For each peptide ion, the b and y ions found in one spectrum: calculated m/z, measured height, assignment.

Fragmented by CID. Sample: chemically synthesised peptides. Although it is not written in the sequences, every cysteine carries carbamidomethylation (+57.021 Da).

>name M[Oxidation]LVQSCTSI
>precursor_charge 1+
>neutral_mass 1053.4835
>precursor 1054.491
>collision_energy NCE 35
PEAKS
320.182 (1) [y3]
360.195 (31) [b3]
480.212 (8) [y4]
488.254 (30) [b4]
567.244 (12) [y5]
575.286 (27) [b5]
695.303 (72) [y6]
735.316 (25) [b6]
794.371 (44) [y7]
836.364 (45) [b7]
907.455 (1) [y8]
923.396 (100) [b8]

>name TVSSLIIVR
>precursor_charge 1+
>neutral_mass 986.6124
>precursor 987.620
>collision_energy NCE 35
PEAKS
274.187 (3) [y2]
288.155 (12) [b3]
375.187 (1) [b4]
387.271 (42) [y3]
488.271 (62) [b5]
500.355 (78) [y4]
601.356 (100) [b6]
613.440 (65) [y5]
700.472 (92) [y6]
714.440 (53) [b7]
787.504 (37) [y7]
813.508 (19) [b8]
886.572 (58) [y8]

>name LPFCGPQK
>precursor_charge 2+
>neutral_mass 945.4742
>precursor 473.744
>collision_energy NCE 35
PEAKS
147.113 (1) [y1]
211.144 (3) [b2]
215.126 (1) [y4 2+]
275.171 (1) [y2]
295.142 (1) [y5 2+]
358.213 (1) [b3]
368.676 (9) [y6 2+]
372.224 (1) [y3]
417.202 (100) [y7 2+]
429.246 (5) [y4]
518.243 (1) [b4]
575.265 (1) [b5]
589.276 (7) [y5]
672.317 (1) [b6]
736.345 (20) [y6]
800.376 (5) [b7]
833.397 (10) [y7]

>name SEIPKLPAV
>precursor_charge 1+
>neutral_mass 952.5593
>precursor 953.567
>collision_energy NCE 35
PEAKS
286.176 (1) [y3]
330.166 (1) [b3]
399.260 (3) [y4]
427.219 (1) [b4]
527.355 (1) [y5]
555.314 (8) [b5]
624.408 (31) [y6]
668.398 (100) [b6]
737.492 (9) [y7]
765.451 (1) [b7]
836.488 (9) [b8]
866.535 (1) [y8]

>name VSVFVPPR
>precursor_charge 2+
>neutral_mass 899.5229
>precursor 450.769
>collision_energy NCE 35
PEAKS
175.119 (1) [y1]
187.108 (6) [b2]
234.650 (1) [y4 2+]
272.172 (1) [y2]
286.176 (7) [b3]
308.184 (1) [y5 2+]
357.719 (42) [y6 2+]
369.224 (100) [y3]
401.235 (3) [y7 2+]
433.245 (23) [b4]
468.293 (39) [y4]
532.313 (48) [b5]
615.361 (63) [y5]
629.366 (1) [b6]
714.430 (19) [y6]
726.419 (1) [b7]
801.462 (3) [y7]

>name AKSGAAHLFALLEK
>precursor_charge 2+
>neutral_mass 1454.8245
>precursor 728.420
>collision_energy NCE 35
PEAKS
276.155 (6) [y2]
287.171 (4) [b3]
312.167 (1) [b7 2+]
344.193 (3) [b4]
368.709 (1) [b8 2+]
389.239 (14) [y3]
415.230 (5) [b5]
417.260 (1) [y7 2+]
442.243 (1) [b9 2+]
477.761 (4) [b10 2+]
485.790 (5) [y8 2+]
486.267 (10) [b6]
502.324 (11) [y4]
521.308 (4) [y9 2+]
534.303 (11) [b11 2+]
556.827 (2) [y10 2+]
573.361 (15) [y5]
585.338 (9) [y11 2+]
590.846 (15) [b12 2+]
623.326 (13) [b7]
628.854 (100) [y12 2+]
655.367 (17) [b13 2+]
720.429 (68) [y6]
736.410 (8) [b8]
833.513 (23) [y7]
883.478 (12) [b9]
954.516 (14) [b10]
970.572 (37) [y8]
1041.609 (27) [y9]
1067.600 (22) [b11]
1112.646 (6) [y10]
1169.668 (18) [y11]
1180.684 (23) [b12]
1256.700 (35) [y12]
1309.726 (14) [b13]
1384.795 (1) [y13]